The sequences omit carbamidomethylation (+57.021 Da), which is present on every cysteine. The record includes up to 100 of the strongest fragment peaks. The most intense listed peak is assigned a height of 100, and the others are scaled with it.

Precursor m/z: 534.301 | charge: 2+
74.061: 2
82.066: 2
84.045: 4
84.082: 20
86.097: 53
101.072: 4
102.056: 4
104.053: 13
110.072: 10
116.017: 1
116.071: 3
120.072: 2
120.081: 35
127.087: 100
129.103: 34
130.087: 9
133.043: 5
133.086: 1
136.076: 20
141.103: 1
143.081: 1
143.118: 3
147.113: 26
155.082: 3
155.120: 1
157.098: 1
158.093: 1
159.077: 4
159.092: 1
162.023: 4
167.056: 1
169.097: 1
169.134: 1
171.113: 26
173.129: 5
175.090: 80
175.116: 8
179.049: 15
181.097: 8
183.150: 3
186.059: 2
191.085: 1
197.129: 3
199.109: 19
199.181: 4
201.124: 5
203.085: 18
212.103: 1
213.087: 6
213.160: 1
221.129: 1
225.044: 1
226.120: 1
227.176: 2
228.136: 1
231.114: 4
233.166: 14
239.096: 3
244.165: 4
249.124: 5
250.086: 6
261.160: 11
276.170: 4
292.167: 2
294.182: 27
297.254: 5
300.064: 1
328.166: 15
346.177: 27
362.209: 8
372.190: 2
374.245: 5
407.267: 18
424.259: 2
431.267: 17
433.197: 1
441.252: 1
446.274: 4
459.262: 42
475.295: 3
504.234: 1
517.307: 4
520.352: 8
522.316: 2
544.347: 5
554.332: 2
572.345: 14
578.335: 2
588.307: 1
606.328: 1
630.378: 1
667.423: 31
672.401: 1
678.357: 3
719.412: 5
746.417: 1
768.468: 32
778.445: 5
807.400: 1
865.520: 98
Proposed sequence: AMPTFIIFK, probability 99%
Modifications: none
Explained intensity: 70%
Neutral mass: 1066.587 Da
Identified fragments: 147.113 is y1, 294.182 is y2, 407.267 is y3, 520.352 is y4, 667.423 is y5, 768.468 is y6, 865.520 is y7, 203.085 is b2, 129.103 is y1-H2O, 130.087 is y1-NH3, 276.170 is y2-H2O, 424.259 is y7-H2O²⁺, 175.090 is a2, 171.113 is internal PT-CO, 181.097 is internal PT-H2O, 199.109 is internal PT, 199.181 is internal II-CO, 221.129 is internal TF-CO, 227.176 is internal II, 231.114 is internal TF-H2O, 233.166 is internal FI-CO, 249.124 is internal TF, 261.160 is internal FI, 328.166 is internal PTF-H2O, 346.177 is internal PTF, 362.209 is internal TFI, 374.245 is internal FII, 459.262 is internal PTFI, 475.295 is internal TFII, 572.345 is internal PTFII, 719.412 is internal PTFIIF, 74.061 is imm(T), 84.082 is imm(K-NH3), 86.097 is imm(L/I), 104.053 is imm(M), 120.081 is imm(F)

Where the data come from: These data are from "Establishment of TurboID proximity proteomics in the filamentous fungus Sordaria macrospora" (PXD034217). Species: Sordaria macrospora. The sample: material: mycelium; medium: Sordaria Westergaard's medium with 50 nM biotin and 40 mg/L arginine; time: 4 days growth; treatment: biotin boost 10 µM, 30 min; extract: biotin affinity purification (Strep-Tactin). Proteins were subjected to digestion with trypsin. Data acquired on Q Exactive HF. Peaks come from MaxQuant's processed lists, in which most multiply charged fragments are given as 1+.